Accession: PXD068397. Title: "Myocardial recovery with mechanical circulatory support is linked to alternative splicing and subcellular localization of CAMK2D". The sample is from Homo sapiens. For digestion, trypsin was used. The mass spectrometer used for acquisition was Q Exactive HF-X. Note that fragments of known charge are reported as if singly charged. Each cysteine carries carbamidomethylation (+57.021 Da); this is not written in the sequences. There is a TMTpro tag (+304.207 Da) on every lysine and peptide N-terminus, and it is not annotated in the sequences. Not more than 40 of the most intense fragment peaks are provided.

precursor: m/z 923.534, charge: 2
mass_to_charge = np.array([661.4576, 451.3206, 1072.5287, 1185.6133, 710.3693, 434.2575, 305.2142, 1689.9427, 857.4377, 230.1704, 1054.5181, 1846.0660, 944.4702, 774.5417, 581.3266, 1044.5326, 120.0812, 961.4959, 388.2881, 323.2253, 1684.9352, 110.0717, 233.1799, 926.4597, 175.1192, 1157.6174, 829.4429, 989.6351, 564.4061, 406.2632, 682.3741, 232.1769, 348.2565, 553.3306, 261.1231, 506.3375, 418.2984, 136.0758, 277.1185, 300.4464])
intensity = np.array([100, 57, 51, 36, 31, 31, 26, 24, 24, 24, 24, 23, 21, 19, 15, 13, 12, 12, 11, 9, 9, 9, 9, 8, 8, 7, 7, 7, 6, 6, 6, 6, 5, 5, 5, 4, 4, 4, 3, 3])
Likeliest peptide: EFEFSQLPLK (confident)
Chemical formula: C75[13C]14H138N14[15N]4O23
Monoisotopic mass: 1845.0533 Da
Bonds covered: 9 of 9
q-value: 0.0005
Protein: Signal recognition particle receptor subunit beta (SRPRB, Q9Y5M8)
Residues: 231-240
Peaks accounted for:
- 451.32: y1
- 564.41: y2
- 661.46: y3
- 774.54: y4
- 989.64: y6
- 434.26: b1
- 581.33: b2
- 710.37: b3
- 857.44: b4
- 944.47: b5
- 1072.53: b6
- 1185.61: b7
- 926.46: b5-H2O
- 1054.52: b6-H2O
- 406.26: a1
- 553.33: a2
- 682.37: a3
- 829.44: a4
- 1044.53: a6
- 1157.62: a7
- 1846.07: precursor
- 277.12: internal FE
- 120.08: imm(F)
- 305.21: intact tag